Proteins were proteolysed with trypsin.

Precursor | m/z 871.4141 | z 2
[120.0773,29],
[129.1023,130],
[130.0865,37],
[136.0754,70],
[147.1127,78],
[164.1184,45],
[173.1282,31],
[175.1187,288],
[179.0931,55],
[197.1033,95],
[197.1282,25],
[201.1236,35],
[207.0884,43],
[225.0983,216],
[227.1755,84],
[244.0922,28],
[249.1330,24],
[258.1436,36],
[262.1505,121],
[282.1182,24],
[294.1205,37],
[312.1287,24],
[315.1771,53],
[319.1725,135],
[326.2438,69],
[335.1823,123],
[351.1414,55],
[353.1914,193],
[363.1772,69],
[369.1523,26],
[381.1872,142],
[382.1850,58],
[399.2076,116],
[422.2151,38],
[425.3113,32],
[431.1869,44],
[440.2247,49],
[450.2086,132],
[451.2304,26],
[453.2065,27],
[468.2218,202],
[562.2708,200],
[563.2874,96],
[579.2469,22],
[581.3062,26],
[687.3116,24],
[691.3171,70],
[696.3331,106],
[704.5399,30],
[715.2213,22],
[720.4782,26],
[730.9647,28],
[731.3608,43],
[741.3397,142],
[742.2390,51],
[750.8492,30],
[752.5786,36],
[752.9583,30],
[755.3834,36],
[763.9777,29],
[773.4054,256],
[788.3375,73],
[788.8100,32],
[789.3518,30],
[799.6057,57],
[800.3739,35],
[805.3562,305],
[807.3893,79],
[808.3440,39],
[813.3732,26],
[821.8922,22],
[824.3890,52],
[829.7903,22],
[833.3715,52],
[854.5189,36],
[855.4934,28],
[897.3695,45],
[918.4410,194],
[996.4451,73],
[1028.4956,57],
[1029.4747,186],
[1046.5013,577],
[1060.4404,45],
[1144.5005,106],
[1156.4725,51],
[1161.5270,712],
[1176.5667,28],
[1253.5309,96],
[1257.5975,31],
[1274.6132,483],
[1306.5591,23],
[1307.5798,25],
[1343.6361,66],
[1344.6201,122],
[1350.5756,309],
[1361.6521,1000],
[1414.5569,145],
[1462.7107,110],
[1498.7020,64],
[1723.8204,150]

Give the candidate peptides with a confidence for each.
1. VGSHSIDQINEYHSR: 99%

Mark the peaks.
y1 +R: 175.12
y2 +S: 262.15
y3 +H: 399.21
y4 +Y: 562.27
y5 +E: 691.32
y6 +N: 805.36
y7 +I: 918.44
y8 +Q: 1046.50
y9 +D: 1161.53
y10 +I: 1274.61
y11 +S: 1361.65
y12 +H: 1498.70
y14^2 +GS: 821.89
b4: 381.19
b5 +S: 468.22
b6 +I: 581.31
b7 +D: 696.33
b8 +Q: 824.39
b12: 1343.64
y3-NH3: 382.19
y6-NH3: 788.34
y8-H2O: 1028.50
y8-NH3: 1029.47
y9-NH3: 1144.50
y10-NH3: 1257.60
y11-NH3: 1344.62
y12-NH3^2: 741.34
y14-NH3^2: 813.37
b4-H2O: 363.18
b5-H2O: 450.21
b6-H2O: 563.29
a2: 129.10
a4: 353.19
a5: 440.22
internal-SI-CO: 173.13
internal-SH-CO: 197.10
internal-SI: 201.12
internal-SH-H2O: 207.09
internal-SH: 225.10
internal-DQ: 244.09
internal-GSH: 282.12
internal-SHS-H2O: 294.12
internal-SHS: 312.13
internal-GSHS: 369.15
internal-HSID: 453.21
immonium Y: 136.08

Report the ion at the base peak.
The ion y11 accounts for m/z 1361.6521: the last 11 residues (SIDQINEYHSR), charge 1+.

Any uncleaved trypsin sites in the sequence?
Count: 0.

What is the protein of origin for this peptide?
Peptidase_M16 domain-containing protein (A0A5K4FEC2), residues 209 to 223 (other genes whose proteins hold it: 1).